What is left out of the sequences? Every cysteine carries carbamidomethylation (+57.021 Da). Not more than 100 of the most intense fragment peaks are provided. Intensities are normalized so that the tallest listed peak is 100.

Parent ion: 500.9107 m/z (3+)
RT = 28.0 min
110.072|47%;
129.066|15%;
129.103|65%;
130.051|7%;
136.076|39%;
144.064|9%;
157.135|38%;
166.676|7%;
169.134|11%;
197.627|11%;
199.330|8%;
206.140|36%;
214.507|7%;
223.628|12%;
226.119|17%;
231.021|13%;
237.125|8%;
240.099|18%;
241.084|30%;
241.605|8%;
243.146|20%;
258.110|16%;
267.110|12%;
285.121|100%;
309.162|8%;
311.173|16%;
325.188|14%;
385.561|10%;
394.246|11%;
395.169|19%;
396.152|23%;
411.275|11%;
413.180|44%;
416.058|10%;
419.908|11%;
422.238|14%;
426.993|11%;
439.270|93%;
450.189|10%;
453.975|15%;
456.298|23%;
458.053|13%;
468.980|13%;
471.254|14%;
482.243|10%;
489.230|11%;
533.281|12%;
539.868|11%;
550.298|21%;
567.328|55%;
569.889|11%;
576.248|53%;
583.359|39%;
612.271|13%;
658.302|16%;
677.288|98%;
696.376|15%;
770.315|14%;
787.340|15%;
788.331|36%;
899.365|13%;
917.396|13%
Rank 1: KNPVQEQTYQHE
Chance of being right: 99%
PTMs: none | Elemental formula: C64H97N19O23 | Calculated mass: 1499.7005 Da | Precursor mass error: +6.5 ppm | Explained intensity: 58% | Protein's organism: Homo sapiens | Measured neutral mass: 1499.710 Da | Residues whose order the peaks leave open: K1-N2, P3-V4, H11-E12
Peaks accounted for: 110.072 = Imm-H | 130.051 = y(1)-H2O | 136.076 = Imm-Y | 226.119 = b(2)-NH3 | 240.099 = QE-H2O internal | 243.146 = b(2) | 258.110 = QE internal | 267.110 = y(2)-H2O | 285.121 = y(2) | 311.173 = NPV internal | 325.188 = PVQ internal | 395.169 = y(3)-H2O | 396.152 = y(3)-NH3 | 411.275 = a(4) | 413.180 = y(3) | 422.238 = b(4)-NH3 | 439.270 = b(4) | 550.298 = b(5)-NH3 | 567.328 = b(5) | 576.248 = y(4) | 677.288 = y(5) | 696.376 = b(6) | 787.340 = y(6)-H2O | 788.331 = y(6)-NH3

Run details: Sample from Homo sapiens. Fragmented by HCD.